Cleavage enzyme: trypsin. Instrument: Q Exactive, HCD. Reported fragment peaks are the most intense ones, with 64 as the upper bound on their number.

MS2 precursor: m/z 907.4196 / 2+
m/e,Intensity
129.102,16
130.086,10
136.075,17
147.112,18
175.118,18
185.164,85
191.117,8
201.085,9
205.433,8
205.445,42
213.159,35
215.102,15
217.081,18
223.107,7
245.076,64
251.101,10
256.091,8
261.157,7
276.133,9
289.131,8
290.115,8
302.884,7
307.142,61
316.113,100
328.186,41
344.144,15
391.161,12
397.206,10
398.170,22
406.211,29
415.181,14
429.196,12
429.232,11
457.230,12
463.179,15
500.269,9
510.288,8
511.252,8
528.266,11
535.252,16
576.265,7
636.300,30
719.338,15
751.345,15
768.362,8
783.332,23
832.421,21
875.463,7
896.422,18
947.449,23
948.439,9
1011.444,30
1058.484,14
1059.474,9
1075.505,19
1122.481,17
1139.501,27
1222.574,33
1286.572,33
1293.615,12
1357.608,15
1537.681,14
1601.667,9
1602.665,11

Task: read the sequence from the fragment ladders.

Precursor m/z = 907.4196, charge = 2+, neutral mass = 1812.825 Da.

y series, read from the C-terminus, starting from water plus a proton (19.018):
y1 147.112: +128.094 = K
y2 307.142: +160.030 = C(+57.02)
y3 406.211: +99.069 = V
y4 535.252: +129.041 = E
y5 636.300: +101.048 = T
y6 783.332: +147.032 = M(+15.99)
y7 896.422: +113.090 = L/I
y8 1011.444: +115.022 = D
y9 1139.501: +128.057 = Q
y10 1286.572: +147.071 = F
y11 1357.608: +71.036 = A
y13 1601.667: +244.059 = possibly D + E (order not shown)
Final y -> MH+: 212.16 = possibly L/I + V (order not shown)

b series, reading in from the N-terminus, initial value a proton (1.007):
b2 213.159: +212.152 = possibly L/I + V (order not shown)
b3 328.186: +115.027 = D
b4 457.230: +129.044 = E
b5 528.266: +71.036 = A

Result: [212.152]DEAFQDLM[+15.9949]TEVC[+57.0215]K, incomplete where a mass is shown. L is written for L/I.

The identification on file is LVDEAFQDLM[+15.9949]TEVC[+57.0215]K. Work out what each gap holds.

Gap 212.152 -> LV (212.152)
Whole peptide: calculated 1812.827 Da, measured 1812.825.

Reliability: 99%
Assignments:
* 316.113 = int DEA
* 185.164 = a2
* 245.076 = int DE
* 307.142 = y2
* 328.186 = b3
* 213.159 = b2
* 1222.574 = y10-CH4SO
* 1286.572 = y10
* 1011.444 = y8
* 636.300 = y5
* 406.211 = y3
* 1139.501 = y9
* 783.332 = y6
* 947.449 = y8-CH4SO
* 832.421 = y7-CH4SO
* 1075.505 = y9-CH4SO
* 896.422 = y7
* 147.112 = y1
* 217.081 = int DE-CO
* 1122.481 = y9-NH3
* 535.252 = y4
* 129.102 = y1-H2O
* 463.179 = int DEAF
* 1357.608 = y11
* 215.102 = int VD
* 719.338 = y6-CH4SO
* 344.144 = int VDE
* 1537.681 = y13-CH4SO
* 415.181 = int VDEA
* 457.230 = b4
* 1293.615 = y11-CH4SO
* 391.161 = int FQD
* 528.266 = b5
* 429.232 = a4
* 1602.665 = y13 isotope
* 130.086 = y1-NH3
* 1601.667 = y13
* 201.085 = int EA
* 500.269 = a5
* 276.133 = int FQ
* 290.115 = y2-NH3
* 289.131 = y2-H2O